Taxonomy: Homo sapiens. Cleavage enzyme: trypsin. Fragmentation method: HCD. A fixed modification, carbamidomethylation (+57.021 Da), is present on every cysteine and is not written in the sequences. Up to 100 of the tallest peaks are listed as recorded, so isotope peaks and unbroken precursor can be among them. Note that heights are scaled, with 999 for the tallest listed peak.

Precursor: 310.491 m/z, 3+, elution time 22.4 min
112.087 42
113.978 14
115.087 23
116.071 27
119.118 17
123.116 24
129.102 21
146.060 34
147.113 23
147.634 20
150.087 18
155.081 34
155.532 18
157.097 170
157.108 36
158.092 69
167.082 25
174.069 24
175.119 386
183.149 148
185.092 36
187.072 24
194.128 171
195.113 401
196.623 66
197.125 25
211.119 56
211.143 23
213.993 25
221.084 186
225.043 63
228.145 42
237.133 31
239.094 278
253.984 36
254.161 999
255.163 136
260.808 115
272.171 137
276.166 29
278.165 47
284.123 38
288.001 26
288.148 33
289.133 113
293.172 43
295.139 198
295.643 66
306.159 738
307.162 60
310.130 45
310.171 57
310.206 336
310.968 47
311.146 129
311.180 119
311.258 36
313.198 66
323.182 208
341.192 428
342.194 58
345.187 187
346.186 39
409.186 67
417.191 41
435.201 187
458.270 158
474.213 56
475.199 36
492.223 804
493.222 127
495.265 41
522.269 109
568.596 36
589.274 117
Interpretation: RPSPGEMR
Conf.: almost certain, 99%
Close rivals: none
Backbone bonds with an ion: 6 of 7; Protein match: Phostensin (PPP1R18, Q6NYC8); Protein's organism: Homo sapiens; Precursor neutral mass: 928.451 Da; Stretches of unproven order: R1-P2
Interpreted peaks:
m/z 175.119: y1
m/z 306.159: y2
m/z 435.201: y3
m/z 492.223: y4
m/z 589.274: y5
m/z 295.139: y5^2
m/z 254.161: b2
m/z 341.192: b3
m/z 495.265: b5
m/z 157.108: y1-18
m/z 158.092: y1-17
m/z 288.148: y2-18
m/z 289.133: y2-17
m/z 417.191: y3-18
m/z 474.213: y4-18
m/z 475.199: y4-17
m/z 237.133: b2-17
m/z 323.182: b3-18
m/z 313.198: a3
m/z 155.081: internal-PG
m/z 157.097: internal-PS-28
m/z 167.082: internal-PS-18
m/z 185.092: internal-PS
m/z 187.072: internal-GE
m/z 284.123: internal-PGE
m/z 112.087: imm. R-17
m/z 255.163: b2 isotope
m/z 295.643: y5^2 isotope
m/z 307.162: y2 isotope
m/z 342.194: b3 isotope